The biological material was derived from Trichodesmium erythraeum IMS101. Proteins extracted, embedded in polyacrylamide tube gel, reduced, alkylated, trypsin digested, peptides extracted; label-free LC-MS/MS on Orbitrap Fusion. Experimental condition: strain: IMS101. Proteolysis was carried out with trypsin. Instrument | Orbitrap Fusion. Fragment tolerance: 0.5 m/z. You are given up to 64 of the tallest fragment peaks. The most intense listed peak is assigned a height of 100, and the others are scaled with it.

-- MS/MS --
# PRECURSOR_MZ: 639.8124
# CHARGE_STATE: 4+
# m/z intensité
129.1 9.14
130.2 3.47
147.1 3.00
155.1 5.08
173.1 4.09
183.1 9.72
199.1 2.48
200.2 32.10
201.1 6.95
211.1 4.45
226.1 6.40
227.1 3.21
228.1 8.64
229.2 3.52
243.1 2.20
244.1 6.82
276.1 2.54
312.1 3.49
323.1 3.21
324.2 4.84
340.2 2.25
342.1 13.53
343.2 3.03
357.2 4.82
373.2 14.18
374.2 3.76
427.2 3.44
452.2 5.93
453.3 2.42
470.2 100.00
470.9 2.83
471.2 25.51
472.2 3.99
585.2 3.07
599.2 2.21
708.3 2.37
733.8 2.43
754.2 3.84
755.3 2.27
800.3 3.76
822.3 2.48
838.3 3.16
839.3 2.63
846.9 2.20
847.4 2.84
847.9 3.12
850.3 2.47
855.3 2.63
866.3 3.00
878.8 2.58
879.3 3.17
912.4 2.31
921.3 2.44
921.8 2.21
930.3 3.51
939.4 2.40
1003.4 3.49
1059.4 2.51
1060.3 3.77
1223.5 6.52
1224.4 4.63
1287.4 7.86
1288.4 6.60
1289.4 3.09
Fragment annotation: 470.2 (y4), 200.2 (a2), 373.2 (y3), 129.1 (y1-H2O), 228.1 (b2), 357.2 (b3), 211.1 (b2-NH3), 374.2 (y3 isotope), 1003.4 (y9), 427.2 (b4-NH3), 585.2 (y5), 147.1 (y1), 878.8 (y15(2+)), 276.1 (y2), 340.2 (b3-NH3)
Top candidate: NLESIDKPIYNHETGM(+15.99)IDPPEK
Estimated confidence: confident
PTMs: oxidation on M16; Molecular formula: C111H174N28O39S; Monoisotopic mass: 2555.2214 Da; Precursor mass error: -0.3 ppm; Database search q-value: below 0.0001; From protein: phosphoribulokinase (Tery_3654, Q10YF7); Protein's organism: Trichodesmium erythraeum; Precursor neutral mass: 2555.220 Da; Order not fixed by the main ion series: N1-L2, S4-K7, P8-E13, T14-I17